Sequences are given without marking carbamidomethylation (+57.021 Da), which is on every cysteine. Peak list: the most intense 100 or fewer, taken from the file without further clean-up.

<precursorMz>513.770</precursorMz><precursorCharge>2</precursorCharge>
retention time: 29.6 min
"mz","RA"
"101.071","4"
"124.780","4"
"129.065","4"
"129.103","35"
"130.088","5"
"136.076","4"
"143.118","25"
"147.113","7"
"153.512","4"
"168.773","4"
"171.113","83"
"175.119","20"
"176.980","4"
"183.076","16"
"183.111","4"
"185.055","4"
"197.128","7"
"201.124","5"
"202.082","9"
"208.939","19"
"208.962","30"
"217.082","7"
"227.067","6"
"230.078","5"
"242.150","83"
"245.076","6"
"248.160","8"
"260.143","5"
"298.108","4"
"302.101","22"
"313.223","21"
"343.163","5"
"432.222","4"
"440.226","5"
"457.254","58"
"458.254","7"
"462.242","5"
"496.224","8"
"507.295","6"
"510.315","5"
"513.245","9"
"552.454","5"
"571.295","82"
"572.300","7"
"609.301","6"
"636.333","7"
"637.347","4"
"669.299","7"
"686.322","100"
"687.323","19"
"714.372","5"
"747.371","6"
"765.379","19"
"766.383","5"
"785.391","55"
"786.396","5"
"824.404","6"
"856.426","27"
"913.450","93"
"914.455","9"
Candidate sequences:
- IGAVDNPNAR, 0.99
Elemental formula: C42H71N15O15
Monoisotopic mass: 1025.5254 Da
Share of listed intensity explained: 68%
Bonds covered: 7 of 9
From protein: Undecaprenyl-phosphate alpha-N-acetylglucosaminyl 1-phosphate transferase (BSQ49_03000, A0A3Q8CBK0)
Protein positions: 29-38
Neutral mass: 1025.525 Da
Residues the ladder does not order: P7-A9
Peak identities: internal-GA-CO 101.071, internal-GA 129.065, a2+ 143.118, b2+ 171.113, y1+ 175.119, internal-DN-CO 202.082, internal-DN 230.078, b3+ 242.150, internal-GAVD 343.163, y4-NH3+ 440.226, y4+ 457.254, y4+ isotope 458.254, y5+ 571.295, y5+ isotope 572.300, y6-NH3+ 669.299, y6+ 686.322, y6+ isotope 687.323, y7+ 785.391, y7+ isotope 786.396, y8+ 856.426, y9+ 913.450, y9+ isotope 914.455

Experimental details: Label-free proteomics of water kefir lactic acid bacteria (Lactobacillus nagelii and Lactobacillus hordei) grown alone or in co-culture with Saccharomyces cerevisiae, to predict metabolic exchange between bacteria and yeast. Cultures were grown in water kefir medium for 10 h in triplicate; this dataset holds a single-culture L. hordei run. Conditions of this sample: organism: Liquorilactobacillus hordei; strain: TMW 1.1822; material: whole culture cells; treatment: none (single culture); time: 10 hour; medium: water kefir medium. Digestion enzyme: trypsin. Precursors were fragmented using HCD; instrument: Q Exactive HF.